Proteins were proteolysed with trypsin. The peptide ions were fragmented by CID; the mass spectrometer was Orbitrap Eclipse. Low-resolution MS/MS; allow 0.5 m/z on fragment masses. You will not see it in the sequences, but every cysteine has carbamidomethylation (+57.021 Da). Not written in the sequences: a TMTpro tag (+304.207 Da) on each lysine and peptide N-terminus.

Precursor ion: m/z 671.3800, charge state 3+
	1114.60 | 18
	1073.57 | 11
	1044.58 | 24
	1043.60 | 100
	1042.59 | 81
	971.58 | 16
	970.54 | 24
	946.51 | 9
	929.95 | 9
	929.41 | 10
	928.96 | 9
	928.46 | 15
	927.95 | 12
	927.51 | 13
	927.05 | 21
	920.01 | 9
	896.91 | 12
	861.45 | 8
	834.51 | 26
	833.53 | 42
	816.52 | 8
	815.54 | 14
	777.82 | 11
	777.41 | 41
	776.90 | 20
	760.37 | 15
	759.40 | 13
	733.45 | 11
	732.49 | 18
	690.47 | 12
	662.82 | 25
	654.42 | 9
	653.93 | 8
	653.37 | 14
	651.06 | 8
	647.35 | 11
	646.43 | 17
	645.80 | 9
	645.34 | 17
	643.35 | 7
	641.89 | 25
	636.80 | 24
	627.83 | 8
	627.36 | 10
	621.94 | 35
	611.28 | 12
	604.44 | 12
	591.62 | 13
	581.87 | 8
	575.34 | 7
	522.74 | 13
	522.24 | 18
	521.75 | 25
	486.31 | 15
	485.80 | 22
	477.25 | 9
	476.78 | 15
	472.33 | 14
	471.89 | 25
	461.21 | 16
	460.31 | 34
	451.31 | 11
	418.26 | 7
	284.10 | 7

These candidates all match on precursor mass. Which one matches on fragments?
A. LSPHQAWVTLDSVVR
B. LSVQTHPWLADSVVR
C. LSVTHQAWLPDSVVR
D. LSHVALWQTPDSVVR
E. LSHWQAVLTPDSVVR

LSVQTHPWLADSVVR, candidate B.

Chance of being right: 99%
Assigned peaks: b1 at 418.26; y4 at 460.31; b6^2 at 485.80; y9^2 at 521.75; y5 at 575.34; b3 at 604.44; b8^2 at 627.36; b4 at 732.49; b4 iso1 at 733.45; y7 at 759.40; b11^2 at 777.41; b5-H2O at 815.54; b5 at 833.53; b5 iso1 at 834.51; b14^2 at 920.01; b6 at 970.54; b6 iso1 at 971.58; y9 at 1042.59